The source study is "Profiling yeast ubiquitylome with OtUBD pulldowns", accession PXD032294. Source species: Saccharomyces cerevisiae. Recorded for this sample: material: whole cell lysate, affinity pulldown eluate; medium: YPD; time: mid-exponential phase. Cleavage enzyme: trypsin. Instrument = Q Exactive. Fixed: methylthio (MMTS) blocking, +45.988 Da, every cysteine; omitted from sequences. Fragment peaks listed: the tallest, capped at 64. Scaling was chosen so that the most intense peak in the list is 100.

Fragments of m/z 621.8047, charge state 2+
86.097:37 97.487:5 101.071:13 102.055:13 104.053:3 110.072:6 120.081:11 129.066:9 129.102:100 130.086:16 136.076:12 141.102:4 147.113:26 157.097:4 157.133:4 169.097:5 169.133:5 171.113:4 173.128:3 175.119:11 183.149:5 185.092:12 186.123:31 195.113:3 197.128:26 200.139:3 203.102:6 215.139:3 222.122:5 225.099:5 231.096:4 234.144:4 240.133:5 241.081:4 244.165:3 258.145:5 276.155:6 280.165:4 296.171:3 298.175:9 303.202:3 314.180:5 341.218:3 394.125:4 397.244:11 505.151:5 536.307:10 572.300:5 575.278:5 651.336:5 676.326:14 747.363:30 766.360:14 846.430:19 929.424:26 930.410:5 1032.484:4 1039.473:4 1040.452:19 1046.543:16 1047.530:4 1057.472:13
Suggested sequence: GKQYDDFLEK
Posterior probability: 0.99
Mods: none; Molecular formula: C56H83N13O19; Calculated monoisotopic mass: 1241.5928 Da; Precursor error: +1.6 ppm; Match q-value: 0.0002; Protein's organism: Saccharomyces cerevisiae; Precursor neutral mass: 1241.595 Da
Fragment assignments: 86.097 = immonium L/I, 101.071 = immonium Q, 102.055 = immonium E, 120.081 = immonium F, 129.102 = y1-H2O, 130.086 = y1-NH3, 136.076 = immonium Y, 147.113 = y1, 169.097 = b2-NH3, 186.123 = b2, 258.145 = y2-H2O, 276.155 = y2, 296.171 = b3-H2O, 314.180 = b3, 394.125 = int. YDD, 536.307 = y4, 651.336 = y5, 766.360 = y6, 929.424 = y7, 1039.473 = y8-H2O, 1040.452 = y8-NH3, 1057.472 = y8